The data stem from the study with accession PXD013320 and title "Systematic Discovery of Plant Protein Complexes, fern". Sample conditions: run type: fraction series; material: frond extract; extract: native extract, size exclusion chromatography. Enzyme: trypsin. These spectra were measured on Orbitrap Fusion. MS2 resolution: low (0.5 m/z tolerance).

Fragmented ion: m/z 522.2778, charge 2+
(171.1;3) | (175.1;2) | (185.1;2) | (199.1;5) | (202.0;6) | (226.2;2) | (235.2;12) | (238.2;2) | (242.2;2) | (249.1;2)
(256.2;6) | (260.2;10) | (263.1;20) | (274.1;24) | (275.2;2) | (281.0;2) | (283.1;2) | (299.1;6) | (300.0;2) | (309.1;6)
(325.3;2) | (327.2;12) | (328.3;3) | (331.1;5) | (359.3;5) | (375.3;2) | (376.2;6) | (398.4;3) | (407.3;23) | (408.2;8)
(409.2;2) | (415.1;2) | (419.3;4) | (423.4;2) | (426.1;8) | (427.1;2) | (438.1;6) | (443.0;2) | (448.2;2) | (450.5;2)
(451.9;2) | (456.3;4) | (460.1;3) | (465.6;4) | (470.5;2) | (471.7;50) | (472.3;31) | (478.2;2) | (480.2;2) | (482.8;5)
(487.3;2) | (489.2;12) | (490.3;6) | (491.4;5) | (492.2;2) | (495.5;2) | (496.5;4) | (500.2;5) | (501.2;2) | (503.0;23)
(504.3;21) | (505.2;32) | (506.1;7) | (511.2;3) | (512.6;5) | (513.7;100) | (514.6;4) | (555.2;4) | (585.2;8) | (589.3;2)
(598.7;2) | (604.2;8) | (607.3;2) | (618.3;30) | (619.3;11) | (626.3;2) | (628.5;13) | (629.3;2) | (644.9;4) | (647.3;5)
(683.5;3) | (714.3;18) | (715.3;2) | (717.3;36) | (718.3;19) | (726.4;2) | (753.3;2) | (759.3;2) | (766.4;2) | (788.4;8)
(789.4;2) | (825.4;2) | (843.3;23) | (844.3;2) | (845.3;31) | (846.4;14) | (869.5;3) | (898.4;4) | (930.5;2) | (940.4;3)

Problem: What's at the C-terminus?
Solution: Arginine (R)

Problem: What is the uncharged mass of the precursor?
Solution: The neutral mass is 1042.541 Da, from (m/z − 1.00728) × 2.

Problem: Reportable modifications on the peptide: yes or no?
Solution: No modifications to list.

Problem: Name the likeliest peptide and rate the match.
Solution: TPGAVENSIR
Reliability: secure

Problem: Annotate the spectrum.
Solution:
* 171.1 = a2
* 175.1 = y1
* 199.1 = b2
* 256.2 = b3
* 299.1 = a4
* 309.1 = b4-H2O
* 327.2 = b4
* 426.1 = b5
* 427.1 = b5 13C
* 471.7 = y9(2+)
* 489.2 = y4
* 555.2 = b6
* 618.3 = y5
* 619.3 = y5 13C
* 717.3 = y6
* 718.3 = y6 13C
* 788.4 = y7
* 789.4 = y7 13C
* 845.3 = y8
* 846.4 = y8 13C
* 869.5 = b9

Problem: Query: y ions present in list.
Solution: y1, y4, y5, y6, y7, y8 and y9.

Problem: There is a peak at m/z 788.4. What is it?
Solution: Ion: y7. m/z: 788.4. Corresponds to the last 7 residues (AVENSIR), charge 1+.